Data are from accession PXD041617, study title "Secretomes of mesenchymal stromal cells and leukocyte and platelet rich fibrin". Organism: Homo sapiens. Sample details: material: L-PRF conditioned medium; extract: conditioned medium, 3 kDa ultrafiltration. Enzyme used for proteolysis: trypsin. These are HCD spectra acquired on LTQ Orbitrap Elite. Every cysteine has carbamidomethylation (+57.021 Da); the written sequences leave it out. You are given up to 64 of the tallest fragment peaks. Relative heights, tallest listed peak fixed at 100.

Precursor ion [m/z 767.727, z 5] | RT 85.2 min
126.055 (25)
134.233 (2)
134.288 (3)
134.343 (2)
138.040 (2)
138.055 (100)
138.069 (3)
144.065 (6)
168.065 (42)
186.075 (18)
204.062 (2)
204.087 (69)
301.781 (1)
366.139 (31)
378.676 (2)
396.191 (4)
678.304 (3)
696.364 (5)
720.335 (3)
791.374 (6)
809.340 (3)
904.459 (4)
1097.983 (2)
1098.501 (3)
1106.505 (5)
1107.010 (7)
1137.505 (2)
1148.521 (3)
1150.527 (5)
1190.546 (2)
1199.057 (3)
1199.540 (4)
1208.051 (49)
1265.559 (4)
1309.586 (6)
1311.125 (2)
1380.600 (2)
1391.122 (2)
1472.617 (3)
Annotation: b7 720.335 | b8 +A 791.374 | b8++ 396.191 | b9 +L 904.459 | b11 +MD 1150.527 | oxonium HexNAc fragment 138.055 | oxonium HexNAc fragment 144.065 | oxonium HexNAc-2H2O 168.065 | oxonium HexNAc-H2O 186.075 | oxonium HexNAc 204.087 | oxonium HexHexNAc 366.139 | Y0++ 1106.505 | Y1++ 1208.051 | Y2++ 1309.586 | Y0++ 13C 1107.010
Putative IDs: {"YRGTAGNALMDGASQLMGEN[+1622.5816]R": "very likely, 90%"}
Molecular formula: C151H248N34O77S2
Calculated mass: 3833.5977 Da
Backbone bonds with an ion: 4 of 20
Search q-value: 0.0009
From protein: Fibrinogen beta chain (FGB, P02675)
Neutral mass: 3833.599 Da